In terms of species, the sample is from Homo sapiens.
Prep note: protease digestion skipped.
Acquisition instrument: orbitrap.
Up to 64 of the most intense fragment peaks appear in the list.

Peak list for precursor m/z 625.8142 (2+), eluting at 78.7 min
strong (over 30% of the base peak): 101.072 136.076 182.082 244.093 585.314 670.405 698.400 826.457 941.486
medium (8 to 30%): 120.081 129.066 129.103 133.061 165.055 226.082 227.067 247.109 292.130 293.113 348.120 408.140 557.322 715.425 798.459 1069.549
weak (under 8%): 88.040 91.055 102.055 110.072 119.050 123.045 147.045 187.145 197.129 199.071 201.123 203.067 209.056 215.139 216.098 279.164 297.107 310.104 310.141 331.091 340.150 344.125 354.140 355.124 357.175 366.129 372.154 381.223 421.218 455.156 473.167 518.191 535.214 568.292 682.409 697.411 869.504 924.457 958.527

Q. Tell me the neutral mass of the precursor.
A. Computed: 1249.614 Da. Method: (m/z − 1.00728) × 2.

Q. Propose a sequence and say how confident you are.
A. [Gln->pyro-Glu]-QIRGFIQDQY (prob. 99%)

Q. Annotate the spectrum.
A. 88.040 immonium D, 101.072 immonium Q, 120.081 immonium F, 136.076 immonium Y, 182.082 y1, 197.129 a2, 216.098 internal QD-CO, 244.093 internal QD, 292.130 y2-H2O, 293.113 y2-NH3, 310.141 y2, 357.175 internal IQD, 372.154 internal QDQ, 381.223 b3, 408.140 y3-NH3, 421.218 b4-NH3, 535.214 y4-H2O, 557.322 a5, 568.292 b5-NH3, 585.314 b5, 670.405 a6, 698.400 b6, 798.459 a7, 826.457 b7, 924.457 b8-NH3, 941.486 b8, 1069.549 b9

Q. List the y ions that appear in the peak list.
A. y1 and y2.

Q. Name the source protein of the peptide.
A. GATA zinc finger domain-containing protein 1 (GATAD1, Q8WUU5), residues 169 to 178.

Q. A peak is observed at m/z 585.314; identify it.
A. mz=585.314; ion=b5; description=the first 5 residues (QIRGF), charge 1+

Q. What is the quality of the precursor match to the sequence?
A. That is an error of +3.8 ppm, since the calculated m/z is 625.8118.